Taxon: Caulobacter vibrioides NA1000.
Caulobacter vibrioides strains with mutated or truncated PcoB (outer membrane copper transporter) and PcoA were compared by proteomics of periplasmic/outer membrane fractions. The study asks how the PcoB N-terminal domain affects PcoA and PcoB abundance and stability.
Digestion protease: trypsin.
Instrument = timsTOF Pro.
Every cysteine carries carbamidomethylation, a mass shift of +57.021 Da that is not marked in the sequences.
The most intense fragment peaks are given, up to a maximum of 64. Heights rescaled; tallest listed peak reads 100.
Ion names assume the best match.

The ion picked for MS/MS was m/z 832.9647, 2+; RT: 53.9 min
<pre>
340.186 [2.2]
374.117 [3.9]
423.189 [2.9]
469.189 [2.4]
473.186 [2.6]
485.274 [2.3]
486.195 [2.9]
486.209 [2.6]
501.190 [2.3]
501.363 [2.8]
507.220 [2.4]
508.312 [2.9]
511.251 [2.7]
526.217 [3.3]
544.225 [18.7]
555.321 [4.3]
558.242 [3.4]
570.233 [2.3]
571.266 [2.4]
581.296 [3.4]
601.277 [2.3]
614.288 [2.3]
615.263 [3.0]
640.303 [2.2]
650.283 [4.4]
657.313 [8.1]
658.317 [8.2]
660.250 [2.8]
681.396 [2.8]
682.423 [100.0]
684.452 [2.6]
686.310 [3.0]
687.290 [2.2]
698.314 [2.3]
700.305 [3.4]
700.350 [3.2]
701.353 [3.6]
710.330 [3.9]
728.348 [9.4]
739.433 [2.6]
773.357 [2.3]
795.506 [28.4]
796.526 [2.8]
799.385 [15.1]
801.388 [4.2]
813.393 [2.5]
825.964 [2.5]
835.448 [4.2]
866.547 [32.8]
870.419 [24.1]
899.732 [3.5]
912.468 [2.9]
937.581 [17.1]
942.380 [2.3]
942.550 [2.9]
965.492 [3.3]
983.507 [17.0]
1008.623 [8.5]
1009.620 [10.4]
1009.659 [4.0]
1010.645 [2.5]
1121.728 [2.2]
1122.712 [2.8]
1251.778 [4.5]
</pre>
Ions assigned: 682.423 (y6), 795.506 (y7 +L), 866.547 (y8 +A), 937.581 (y9 +A), 1008.623 (y10 +A), 544.225 (b5), 657.313 (b6 +I), 728.348 (b7 +A), 799.385 (b8 +A), 870.419 (b9 +A), 983.507 (b10 +L), 526.217 (b5-H2O), 710.330 (b7-H2O), 965.492 (b10-H2O), 700.350 (a7), 374.117 (internal-EDE), 473.186 (internal-VEDE), 508.312 (internal-PPLLS), 1009.620 (y10 M+1)
Ranked matches:
1. AVEDEIAAALPPLLSR 0.90
Modified residues: none
Formula: C74H125N19O24
Calculated mass: 1663.9145 Da
Precursor error: +0.2 ppm
Explained intensity: 70%
Backbone bonds with an ion: 6 of 15
Protein's organism: Caulobacter vibrioides
Observed mass: 1663.915 Da